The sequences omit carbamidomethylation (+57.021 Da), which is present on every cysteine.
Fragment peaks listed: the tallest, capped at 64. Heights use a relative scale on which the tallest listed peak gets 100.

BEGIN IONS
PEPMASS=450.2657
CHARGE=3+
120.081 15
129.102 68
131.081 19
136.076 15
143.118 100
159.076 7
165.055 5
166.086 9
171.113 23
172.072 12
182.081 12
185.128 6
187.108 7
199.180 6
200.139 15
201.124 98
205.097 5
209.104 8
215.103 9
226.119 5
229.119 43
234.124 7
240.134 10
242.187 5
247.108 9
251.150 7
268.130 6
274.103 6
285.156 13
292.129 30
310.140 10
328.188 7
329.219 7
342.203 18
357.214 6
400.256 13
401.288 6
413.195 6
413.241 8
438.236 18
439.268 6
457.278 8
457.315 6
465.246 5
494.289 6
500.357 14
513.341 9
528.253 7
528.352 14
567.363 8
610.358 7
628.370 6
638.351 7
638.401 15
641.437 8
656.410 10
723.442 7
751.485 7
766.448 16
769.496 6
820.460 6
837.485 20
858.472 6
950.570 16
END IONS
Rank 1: AVDIIAKSIKQY
Confidence: firm
PTMs: none; Monoisotopic mass: 1347.7762 Da; Explained intensity: 39%; Cleavages seen: 8 of 11; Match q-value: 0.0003; Source protein: Alanine--glyoxylate aminotransferase 2, mitochondrial (CELE_T09B4.8, O02158); Taxon: Caenorhabditis elegans; Measured neutral mass: 1347.775 Da
Marked peaks: a2+ (143.118), y2-H2O+ (292.129), b2+ (171.113), y7+ (837.485), int DII (342.203), y3+ (438.236), y8+ (950.570), y6+ (766.448), Y immonium (136.076), int IAKS (400.256), y1+ (182.081), y2+ (310.140), int DIIA (413.241), int SIKQ (457.278), y5+ (638.351), int KSI (329.219), int VDI (328.188), b3-H2O+ (268.130), y7-NH3+ (820.460), int KSIK (457.315)

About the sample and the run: Species sampled: Caenorhabditis elegans. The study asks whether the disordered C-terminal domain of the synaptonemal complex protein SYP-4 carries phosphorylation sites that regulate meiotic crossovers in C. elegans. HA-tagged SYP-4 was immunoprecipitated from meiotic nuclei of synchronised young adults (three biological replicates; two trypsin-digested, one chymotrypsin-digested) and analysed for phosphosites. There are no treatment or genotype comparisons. The sample: strain: syp-4::ha(ie29); gfp::cosa-1(meIs8); genotype: HA-tagged SYP-4, GFP-tagged COSA-1; material: meiotic nuclei from germline; time: young adult (48 hours after L1); medium: peptone-enriched nematode growth medium with E. coli OP50; treatment: bait: anti-HA antibody (SYP-4::HA); extract: anti-HA immunoprecipitation, in-gel digestion. The peptides result from digestion with chymotrypsin.